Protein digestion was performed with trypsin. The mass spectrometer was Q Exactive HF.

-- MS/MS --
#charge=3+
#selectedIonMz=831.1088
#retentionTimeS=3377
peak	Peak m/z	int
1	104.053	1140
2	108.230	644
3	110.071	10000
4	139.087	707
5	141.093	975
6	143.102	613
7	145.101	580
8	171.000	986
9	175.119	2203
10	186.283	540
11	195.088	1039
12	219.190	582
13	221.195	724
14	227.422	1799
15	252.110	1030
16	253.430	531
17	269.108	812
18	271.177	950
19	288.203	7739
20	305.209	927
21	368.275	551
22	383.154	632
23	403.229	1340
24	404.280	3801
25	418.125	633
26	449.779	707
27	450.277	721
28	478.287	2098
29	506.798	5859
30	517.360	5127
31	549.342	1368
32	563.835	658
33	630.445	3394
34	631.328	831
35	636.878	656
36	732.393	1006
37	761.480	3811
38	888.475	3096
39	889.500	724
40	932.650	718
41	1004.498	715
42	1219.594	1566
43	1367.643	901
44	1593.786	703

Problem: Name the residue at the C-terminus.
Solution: The residue is arginine (R).

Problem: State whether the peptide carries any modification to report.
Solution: The answer is yes: an iTRAQ 8-plex tag on the N-terminus.

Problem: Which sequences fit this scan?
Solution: (itraq8)-VLIMHGGLFSEDGVTLDDIR [0.99]

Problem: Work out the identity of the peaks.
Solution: y1 (175.12), y2 (288.20), y3 (403.23), y5 (631.33), y6 (732.39), y8 (888.48), y11 (1219.59), y15 (1593.79), b1 (404.28), b2 (517.36), b3 (630.45), b4 (761.48), b5(2+) (449.78), b6(2+) (478.29), b7(2+) (506.80), b9(2+) (636.88), y2-17 (271.18), int. HG (195.09), int. HGG (252.11), int. MH (269.11), M immonium (104.05), H immonium (110.07), tag ion (305.21), b5(2+) M+1 (450.28)

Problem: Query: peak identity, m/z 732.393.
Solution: m/z 732.393 corresponds to y6, i.e. the last 6 residues (TLDDIR), charge 1+.

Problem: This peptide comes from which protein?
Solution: Serine/threonine-protein phosphatase (A0A8C2R9H4), residues 375 to 394 (other genes whose proteins hold it: 4).

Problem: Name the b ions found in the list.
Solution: b1, b2, b3, b4, b5, b6, b7 and b9.

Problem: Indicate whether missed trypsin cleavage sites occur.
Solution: Missed sites: 0.